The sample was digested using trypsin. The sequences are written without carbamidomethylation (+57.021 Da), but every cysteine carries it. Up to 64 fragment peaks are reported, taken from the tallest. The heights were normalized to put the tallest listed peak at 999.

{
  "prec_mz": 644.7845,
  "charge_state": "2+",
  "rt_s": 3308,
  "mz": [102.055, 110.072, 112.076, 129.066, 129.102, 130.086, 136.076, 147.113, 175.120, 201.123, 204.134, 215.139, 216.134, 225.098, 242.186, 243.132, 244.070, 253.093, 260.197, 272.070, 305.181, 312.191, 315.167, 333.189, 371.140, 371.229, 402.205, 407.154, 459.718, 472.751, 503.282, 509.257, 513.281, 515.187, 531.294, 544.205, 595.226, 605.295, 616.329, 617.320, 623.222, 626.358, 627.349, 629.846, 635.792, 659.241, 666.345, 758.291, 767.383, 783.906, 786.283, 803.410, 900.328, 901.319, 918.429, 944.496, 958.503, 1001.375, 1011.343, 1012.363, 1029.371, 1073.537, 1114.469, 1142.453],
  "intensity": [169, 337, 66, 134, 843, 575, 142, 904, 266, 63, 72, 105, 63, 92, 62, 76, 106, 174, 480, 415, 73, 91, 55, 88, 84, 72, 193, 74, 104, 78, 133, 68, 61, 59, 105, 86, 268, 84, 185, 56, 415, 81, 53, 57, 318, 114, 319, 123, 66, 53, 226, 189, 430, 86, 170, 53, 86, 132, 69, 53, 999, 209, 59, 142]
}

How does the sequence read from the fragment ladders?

Precursor neutral mass is 1287.554 Da (m/z 644.7845, charge state 2+).

y ladder from the C-terminus, baseline water + proton = 19.018:
y1 147.113: +128.095 = K
y2 260.197: +113.084 = L/I
y4 503.282: +243.085 = perhaps D + Q, or E + N, or G + W (order unknown)
y5 666.345: +163.063 = Y
y6 803.410: +137.065 = H
y7 918.429: +115.019 = D
From the last y ion up to MH+: 370.13 = a stretch of undetermined residues

From the N-terminus, the b series, with one proton (1.007) as its origin:
b(n) 272.070: +271.063 = a stretch of undetermined residues
b(n) 371.140: +99.070 = V
b(n) 623.222: +252.082 = perhaps D + H (order unknown)
b(n) 786.283: +163.061 = Y
b(n) 900.328: +114.045 = N
b(n) 1029.371: +129.043 = E
b(n) 1142.453: +113.082 = L/I
How far from the last b ion to MH+ minus water? 128.10 = K

That gives <271.063>VDHYNELK; these steps do not settle the rest. Any L could be I.

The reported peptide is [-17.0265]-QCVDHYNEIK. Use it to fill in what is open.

[-17.0265]-QC[+57.0215] accounts for the 271.063 gap (calc. 271.063).
Whole peptide: calculated 1287.555 Da, measured 1287.554.

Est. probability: 99%
Peaks accounted for:
- y1+, 147.113
- y2+, 260.197
- y4+, 503.282
- y5+, 666.345
- y6+, 803.410
- y6++, 402.205
- y7+, 918.429
- y7++, 459.718
- y8++, 509.257
- b2+, 272.070
- b3+, 371.140
- b5+, 623.222
- b6+, 786.283
- b7+, 900.328
- b8+, 1029.371
- b8++, 515.187
- b9+, 1142.453
- y1-H2O+, 129.102
- y1-NH3+, 130.086
- y2-H2O+, 242.186
- y3-H2O+, 371.229
- a5+, 595.226
- a6+, 758.291
- a8+, 1001.375
- internal EI-CO, 215.139
- internal DH-CO, 225.098
- internal EI, 243.132
- internal DH, 253.093
- internal YNE, 407.154
- E immonium, 102.055
- H immonium, 110.072
- Y immonium, 136.076